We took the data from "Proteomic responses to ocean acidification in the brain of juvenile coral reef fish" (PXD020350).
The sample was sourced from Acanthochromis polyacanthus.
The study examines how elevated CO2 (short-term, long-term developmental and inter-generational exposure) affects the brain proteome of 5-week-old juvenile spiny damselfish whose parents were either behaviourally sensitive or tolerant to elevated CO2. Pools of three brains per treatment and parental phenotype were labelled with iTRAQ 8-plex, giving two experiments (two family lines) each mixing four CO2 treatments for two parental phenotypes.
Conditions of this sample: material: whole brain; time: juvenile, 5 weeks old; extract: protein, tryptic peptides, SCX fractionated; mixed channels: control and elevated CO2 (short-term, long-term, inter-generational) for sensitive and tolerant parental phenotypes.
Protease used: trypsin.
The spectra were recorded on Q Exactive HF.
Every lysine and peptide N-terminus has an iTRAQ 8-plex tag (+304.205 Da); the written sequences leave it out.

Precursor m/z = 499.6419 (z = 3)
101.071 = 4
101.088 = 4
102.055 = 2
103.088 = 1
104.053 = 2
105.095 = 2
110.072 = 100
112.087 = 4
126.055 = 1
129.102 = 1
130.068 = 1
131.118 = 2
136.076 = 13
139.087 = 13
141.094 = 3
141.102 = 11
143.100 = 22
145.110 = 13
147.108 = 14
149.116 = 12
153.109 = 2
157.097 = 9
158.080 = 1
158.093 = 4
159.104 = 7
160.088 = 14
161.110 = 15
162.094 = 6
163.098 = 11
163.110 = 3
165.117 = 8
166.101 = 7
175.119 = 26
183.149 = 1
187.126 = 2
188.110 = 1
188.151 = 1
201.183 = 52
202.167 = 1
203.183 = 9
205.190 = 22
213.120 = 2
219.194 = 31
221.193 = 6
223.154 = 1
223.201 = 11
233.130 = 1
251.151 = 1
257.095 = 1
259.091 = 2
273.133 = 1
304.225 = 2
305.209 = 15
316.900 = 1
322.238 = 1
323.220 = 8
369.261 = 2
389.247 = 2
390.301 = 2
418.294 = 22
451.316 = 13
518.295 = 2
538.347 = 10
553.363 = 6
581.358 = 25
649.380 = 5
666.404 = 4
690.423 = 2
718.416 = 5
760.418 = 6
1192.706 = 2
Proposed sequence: IYHLQSK
Posterior probability: 0.90
Mass error: +4.4 ppm
Neutral mass: 1495.904 Da
Residues whose order the peaks leave open: none
Identified fragments: 101.07 -> immonium Q, 110.07 -> immonium H, 136.08 -> immonium Y, 305.21 -> tag ion, 390.30 -> a(1)+, 418.29 -> b(1)+, 451.32 -> y(1)+, 538.35 -> y(2)+, 553.36 -> a(2)+, 581.36 -> b(2)+, 649.38 -> y(3)-NH3+, 666.40 -> y(3)+, 690.42 -> a(3)+, 718.42 -> b(3)+